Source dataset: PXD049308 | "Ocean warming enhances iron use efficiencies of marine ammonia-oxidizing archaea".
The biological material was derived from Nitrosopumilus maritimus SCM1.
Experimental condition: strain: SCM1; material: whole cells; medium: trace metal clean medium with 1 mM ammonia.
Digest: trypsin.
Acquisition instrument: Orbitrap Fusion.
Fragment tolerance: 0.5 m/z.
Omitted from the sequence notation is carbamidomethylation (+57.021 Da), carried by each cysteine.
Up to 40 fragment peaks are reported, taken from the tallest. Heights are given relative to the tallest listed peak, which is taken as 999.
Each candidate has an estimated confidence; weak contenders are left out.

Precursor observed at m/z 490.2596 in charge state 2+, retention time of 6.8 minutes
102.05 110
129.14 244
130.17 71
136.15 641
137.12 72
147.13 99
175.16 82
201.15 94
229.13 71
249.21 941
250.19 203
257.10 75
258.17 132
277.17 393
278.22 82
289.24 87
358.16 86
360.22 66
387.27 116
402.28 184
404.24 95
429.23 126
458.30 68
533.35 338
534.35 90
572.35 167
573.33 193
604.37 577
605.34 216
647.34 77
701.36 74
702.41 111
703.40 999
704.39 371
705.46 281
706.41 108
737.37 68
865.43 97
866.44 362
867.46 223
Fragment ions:
147.13 → y1
404.24 → y3
533.35 → y4
604.37 → y5
703.40 → y6
866.44 → y7
277.17 → b2
129.14 → y1-18
387.27 → y3-17
358.16 → b3-18
429.23 → b4-18
249.21 → a2
258.17 → y2-18 or y4-18(2+)
136.15 → Y immonium
534.35 → y4 M+1
605.34 → y5 M+1
867.46 → y7 M+1
Shortlist:
1. IYVAEQEK | 0.99
Modified residues: none
Molecular formula: C44H70N10O15
Calculated monoisotopic mass: 978.5022 Da
Precursor error: +2.5 ppm
Bonds covered: 6 of 7
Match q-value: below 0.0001
Protein: RiboL-PSP-HEPN domain-containing protein (Nmar_0887, A9A272)
Species: Nitrosopumilus maritimus
Neutral mass: 978.505 Da
Residues the ladder does not order: Q6-E7